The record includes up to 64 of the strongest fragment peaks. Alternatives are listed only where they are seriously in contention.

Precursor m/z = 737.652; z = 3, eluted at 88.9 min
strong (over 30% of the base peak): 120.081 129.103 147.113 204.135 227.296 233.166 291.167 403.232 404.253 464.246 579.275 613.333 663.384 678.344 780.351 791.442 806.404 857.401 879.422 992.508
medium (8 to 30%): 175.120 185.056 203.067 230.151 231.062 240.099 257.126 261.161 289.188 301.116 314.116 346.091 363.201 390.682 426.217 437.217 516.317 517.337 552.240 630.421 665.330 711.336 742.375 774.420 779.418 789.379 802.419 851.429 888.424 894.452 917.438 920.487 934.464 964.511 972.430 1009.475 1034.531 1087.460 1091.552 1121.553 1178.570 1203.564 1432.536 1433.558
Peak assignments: y1-H2O (129.103) | y1 (147.113) | y2 (204.135) | y3 (291.167) | internal DDD (346.091) | y4 (404.253) | y5 (517.337) | b5 (613.333) | y6 (630.421) | b6 (742.375) | y7 (779.418) | b7 (857.401) | y8 (894.452) | b8 (972.430) | y9 (1009.475) | b9 (1087.460) | b12 (1432.536)
Best match: LRDLDEDDDDDDC[Methylthio]LILSGK
Confidence: near certain, 99%
Could also be: none found
Mods: methylthio (MMTS) blocking on C13 | Elemental formula: C88H143N23O39S2 | Cleavages seen: 14 of 18 | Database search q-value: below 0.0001 | Residues whose order the peaks leave open: L1-D5

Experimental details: Taxonomy: Arabidopsis thaliana. Recorded for this sample: strain: Col-0; material: seedlings, 7-day-old; extract: streptavidin pull-down of biotinylated proteins, on-bead trypsin digest. Proteins were cut into peptides with trypsin. Mass spectrometer: Orbitrap Exploris 480. Fragmentation method: HCD.